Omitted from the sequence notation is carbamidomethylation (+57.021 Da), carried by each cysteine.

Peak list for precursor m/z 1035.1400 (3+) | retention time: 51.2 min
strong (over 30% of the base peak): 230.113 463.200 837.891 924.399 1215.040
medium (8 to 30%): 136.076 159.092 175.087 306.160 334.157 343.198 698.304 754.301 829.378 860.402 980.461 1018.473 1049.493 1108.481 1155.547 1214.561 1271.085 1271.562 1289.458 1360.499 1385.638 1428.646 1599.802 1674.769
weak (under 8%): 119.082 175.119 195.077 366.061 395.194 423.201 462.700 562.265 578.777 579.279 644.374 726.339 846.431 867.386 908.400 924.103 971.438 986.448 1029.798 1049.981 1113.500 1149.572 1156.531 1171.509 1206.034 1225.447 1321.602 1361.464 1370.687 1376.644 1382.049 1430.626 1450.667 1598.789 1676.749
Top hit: FWEVISDEHGIDPTGTYHGDSDLQLDR as its M+1 isotope
Confidence: highly likely, 90%
Runners-up: none
PTMs: none | Formula: C136H196N36O48 | Theoretical neutral mass: 3101.4003 Da | Share of listed intensity explained: 36% | Bonds covered: 11 of 26 | Organism: Homo sapiens | Stretches of unproven order: F1-W2, I5-D7, E8-H9, G10-D12, P13-Y17, G19-D20, S21-D22, L23-D26
Fragment matches: [(136.08, "immonium Y"), (159.09, "immonium W"), (175.12, "y1"), (306.16, "a2"), (334.16, "b2"), (423.20, "internal-HGID"), (463.20, "b3"), (562.27, "b4"), (644.37, "y5"), (829.38, "y15-17^2+"), (837.89, "y15^2+"), (846.43, "y7"), (971.44, "y18-18^2+"), (980.46, "y18^2+"), (1018.47, "y9"), (1113.50, "y20^2+"), (1155.55, "y10"), (1206.03, "y22-17^2+"), (1271.09, "y23^2+"), (1376.64, "y25-17^2+"), (1428.65, "b12"), (1674.77, "y15")]

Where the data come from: Taxon: Homo sapiens. The proteins underwent trypsin digestion. Spectra were acquired by HCD fragmentation.